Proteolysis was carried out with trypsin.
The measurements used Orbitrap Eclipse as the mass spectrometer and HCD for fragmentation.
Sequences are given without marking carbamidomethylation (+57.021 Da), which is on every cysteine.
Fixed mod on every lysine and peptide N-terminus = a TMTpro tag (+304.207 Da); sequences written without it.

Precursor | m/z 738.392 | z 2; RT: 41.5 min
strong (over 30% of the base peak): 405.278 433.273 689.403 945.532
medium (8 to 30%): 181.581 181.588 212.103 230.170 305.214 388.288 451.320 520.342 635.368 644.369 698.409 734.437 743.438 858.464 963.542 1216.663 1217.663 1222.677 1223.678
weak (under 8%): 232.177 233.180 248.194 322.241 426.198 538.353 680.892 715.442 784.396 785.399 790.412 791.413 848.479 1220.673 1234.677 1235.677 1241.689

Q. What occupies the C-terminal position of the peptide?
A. K, that is, lysine.

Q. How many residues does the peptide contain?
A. It has 7 residues.

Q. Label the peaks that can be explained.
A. 451.32 y1, 433.27 b1, 644.37 b3, 743.44 b4, 858.46 b5, 520.34 y2-H3PO4, 635.37 y3-H3PO4, 734.44 y4-H3PO4, 848.48 y5-H3PO4, 945.53 y6-H3PO4, 405.28 a1, 715.44 a4, 689.40 p-H3PO4^2+, 212.10 int PN, 426.20 int PNVD, 305.21 tag ion

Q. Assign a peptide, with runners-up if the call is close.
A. QPNVDS(ph)K (confidence 99%)

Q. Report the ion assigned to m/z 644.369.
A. The ion observed at m/z 644.369 is b3. It represents the first 3 residues (QPN), charge 1+.